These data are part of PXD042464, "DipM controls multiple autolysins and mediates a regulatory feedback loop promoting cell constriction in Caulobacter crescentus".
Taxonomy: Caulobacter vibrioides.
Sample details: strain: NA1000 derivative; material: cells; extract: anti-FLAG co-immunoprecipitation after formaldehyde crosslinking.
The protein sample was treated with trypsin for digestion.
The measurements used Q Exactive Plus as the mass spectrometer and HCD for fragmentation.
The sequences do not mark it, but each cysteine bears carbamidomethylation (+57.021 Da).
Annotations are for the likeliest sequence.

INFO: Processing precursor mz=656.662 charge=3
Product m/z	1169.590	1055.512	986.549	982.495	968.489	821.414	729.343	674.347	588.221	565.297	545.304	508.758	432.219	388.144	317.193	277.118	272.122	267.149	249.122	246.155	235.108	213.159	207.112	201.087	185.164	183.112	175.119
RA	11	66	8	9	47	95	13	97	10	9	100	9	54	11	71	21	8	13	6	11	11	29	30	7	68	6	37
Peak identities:
175.119,y1 +R
246.155,y2 +A
317.193,y3 +A
432.219,y4 +D
545.304,y5 +L
674.347,y6 +E
821.414,y7 +F
968.489,y8 +F
1055.512,y9 +S
213.159,b2 +LV
729.343,b7
982.495,b10-H2O
185.164,a2
201.087,int(AE)
207.112,int(SF-CO)
235.108,int(SF)
249.122,int(FE-CO)
272.122,int(AEA)
277.118,int(FE)
388.144,int(DSNA)
Suggested sequence: LVDSNAEALSFFELDAAR (99%)
Modified residues: none | Elemental formula: C87H134N22O30 | Calculated mass: 1966.9636 Da | Specificity: one end was not made by the enzyme | Order not fixed by the main ion series: L1-V2, D3-E7, A8-L9